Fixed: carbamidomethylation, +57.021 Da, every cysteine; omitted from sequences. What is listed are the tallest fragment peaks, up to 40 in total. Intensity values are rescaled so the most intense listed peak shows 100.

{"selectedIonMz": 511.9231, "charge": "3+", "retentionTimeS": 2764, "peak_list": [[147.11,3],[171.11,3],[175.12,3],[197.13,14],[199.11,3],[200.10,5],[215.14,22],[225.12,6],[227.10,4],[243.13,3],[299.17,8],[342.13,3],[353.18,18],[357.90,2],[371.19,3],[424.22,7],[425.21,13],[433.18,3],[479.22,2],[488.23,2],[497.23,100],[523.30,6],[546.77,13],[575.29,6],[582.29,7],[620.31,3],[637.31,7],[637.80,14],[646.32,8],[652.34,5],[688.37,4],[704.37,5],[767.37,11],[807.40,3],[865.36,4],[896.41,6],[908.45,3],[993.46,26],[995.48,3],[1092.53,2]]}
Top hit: EIQAVPEDEGYRK
Confidence: 0.99
Not ruled out: n/a
Modifications: none
Monoisotopic mass: 1532.7471 Da
Explained intensity: 85%
Cleavages seen: 9 of 12
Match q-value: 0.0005
Order taken from the database: E1-I2, G10-R12
Marked peaks: 497.23 -> y8 2+, 993.46 -> y8, 215.14 -> a2, 353.18 -> b3-H2O, 197.13 -> VP internal, 637.80 -> y11-NH3 2+, 546.77 -> y9 2+, 767.37 -> y6, 299.17 -> QAV internal, 646.32 -> y11 2+, 424.22 -> b4-H2O, 637.31 -> y11-H2O 2+, 582.29 -> y10 2+, 225.12 -> b2-H2O, 896.41 -> y7, 523.30 -> y4, 200.10 -> QA internal, 652.34 -> y5, 227.10 -> PE internal, 243.13 -> b2, 342.13 -> PED internal, 147.11 -> y1, 199.11 -> PE-CO internal, 171.11 -> AV internal, 371.19 -> b3, 488.23 -> y8-H2O 2+, 1092.53 -> y9

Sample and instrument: The sample was obtained from Arabidopsis thaliana. Proteolysis: trypsin.